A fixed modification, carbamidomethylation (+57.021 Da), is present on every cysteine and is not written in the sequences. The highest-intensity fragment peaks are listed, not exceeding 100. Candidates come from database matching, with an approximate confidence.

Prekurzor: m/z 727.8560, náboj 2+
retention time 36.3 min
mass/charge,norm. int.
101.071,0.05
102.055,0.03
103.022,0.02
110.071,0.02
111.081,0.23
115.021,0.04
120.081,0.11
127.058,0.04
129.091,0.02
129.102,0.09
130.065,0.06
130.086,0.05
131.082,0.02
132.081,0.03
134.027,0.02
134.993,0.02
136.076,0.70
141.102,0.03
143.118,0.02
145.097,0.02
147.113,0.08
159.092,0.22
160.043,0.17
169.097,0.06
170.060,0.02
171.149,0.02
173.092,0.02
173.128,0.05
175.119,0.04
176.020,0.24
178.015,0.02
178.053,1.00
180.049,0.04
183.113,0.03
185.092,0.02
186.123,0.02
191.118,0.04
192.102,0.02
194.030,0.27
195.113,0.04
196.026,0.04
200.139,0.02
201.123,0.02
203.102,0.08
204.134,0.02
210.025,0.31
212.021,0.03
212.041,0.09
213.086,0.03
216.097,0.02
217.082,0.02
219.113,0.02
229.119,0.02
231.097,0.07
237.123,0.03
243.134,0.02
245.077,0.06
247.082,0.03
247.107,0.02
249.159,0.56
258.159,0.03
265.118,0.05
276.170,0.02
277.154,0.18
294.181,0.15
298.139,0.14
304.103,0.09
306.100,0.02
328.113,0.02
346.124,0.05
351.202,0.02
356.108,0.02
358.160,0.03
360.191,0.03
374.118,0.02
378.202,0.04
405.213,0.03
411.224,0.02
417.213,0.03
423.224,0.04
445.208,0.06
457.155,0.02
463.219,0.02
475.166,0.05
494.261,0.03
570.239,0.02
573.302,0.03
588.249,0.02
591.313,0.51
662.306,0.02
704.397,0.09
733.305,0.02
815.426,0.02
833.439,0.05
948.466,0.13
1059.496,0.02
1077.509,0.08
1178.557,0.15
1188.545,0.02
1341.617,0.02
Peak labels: y1 at 147.113, y2 at 294.181, y3 at 423.224, y4 at 494.261, y5 at 591.313, y6 at 704.397, y7 at 833.439, y8 at 948.466, y9 at 1077.509, y10 at 1178.557, y11 at 1341.617, b2 at 277.154, b3 at 378.202, y1-H2O at 129.102, y1-NH3 at 130.086, y2-H2O at 276.170, y3-H2O at 405.213, y5-H2O at 573.302, y7-H2O at 815.426, y9-H2O at 1059.496, y11-H2O++ at 662.306, b3-H2O at 360.191, b6-H2O at 733.305, a2 at 249.159, internal-PAE at 298.139, internal-TED-H2O at 328.113, internal-TED at 346.124, internal-EDE-H2O at 356.108, internal-DEL at 358.160, internal-EDE at 374.118, internal-ELPA at 411.224, internal-PAEF at 445.208, internal-TEDE at 475.166, imm. E at 102.055, imm. F at 120.081, imm. Y at 136.076
Call: LYTEDELPAEFK
P(correct): 0.99
Runners-up: none found
Mods: none; Monoisotopic mass: 1453.6977 Da; Error: -0.2 ppm; Matched intensity: 47%; Bond coverage: 11 of 11; Measured neutral mass: 1453.697 Da; Order not shown by the fragments: none

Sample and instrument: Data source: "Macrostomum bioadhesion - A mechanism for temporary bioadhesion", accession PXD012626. The analysed material came from Macrostomum lignano. The digest was prepared with trypsin. Measured on Q Exactive (HCD).